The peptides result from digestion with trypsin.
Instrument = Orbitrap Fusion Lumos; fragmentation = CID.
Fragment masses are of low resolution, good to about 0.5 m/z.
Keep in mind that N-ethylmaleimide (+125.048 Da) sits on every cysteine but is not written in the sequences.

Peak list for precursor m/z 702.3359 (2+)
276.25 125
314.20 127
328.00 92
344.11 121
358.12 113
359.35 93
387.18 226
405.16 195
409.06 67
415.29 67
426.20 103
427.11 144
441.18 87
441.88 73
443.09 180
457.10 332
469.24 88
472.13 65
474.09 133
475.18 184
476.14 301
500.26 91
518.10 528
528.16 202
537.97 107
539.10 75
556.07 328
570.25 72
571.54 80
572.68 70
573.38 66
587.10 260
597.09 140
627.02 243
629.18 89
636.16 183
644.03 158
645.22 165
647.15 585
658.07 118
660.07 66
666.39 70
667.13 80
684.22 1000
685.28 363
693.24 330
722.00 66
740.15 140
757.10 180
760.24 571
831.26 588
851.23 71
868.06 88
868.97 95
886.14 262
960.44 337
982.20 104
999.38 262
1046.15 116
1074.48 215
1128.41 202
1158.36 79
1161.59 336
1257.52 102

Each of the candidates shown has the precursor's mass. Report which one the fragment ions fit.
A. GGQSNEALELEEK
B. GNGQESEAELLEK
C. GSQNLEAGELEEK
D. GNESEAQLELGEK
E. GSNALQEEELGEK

Option A. The b and y ion matches total 18 for A, 5 for B, 12 for C, 4 for D and 8 for E.

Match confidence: 0.99
Labelled peaks: 276.25 y2, 405.16 y3, 426.20 b5-H2O, 427.11 b5-NH3, 518.10 y4, 537.97 y9^2+, 556.07 b6-NH3, 627.02 b7-NH3, 629.18 y5-H2O, 644.03 b7, 645.22 y11^2+, 647.15 y5, 693.24 precursor-H2O^2+, 740.15 b8-NH3, 757.10 b8, 760.24 y6, 831.26 y7, 886.14 b9, 960.44 y8, 982.20 b10-NH3, 999.38 b10, 1074.48 y9, 1128.41 b11, 1161.59 y10, 1257.52 b12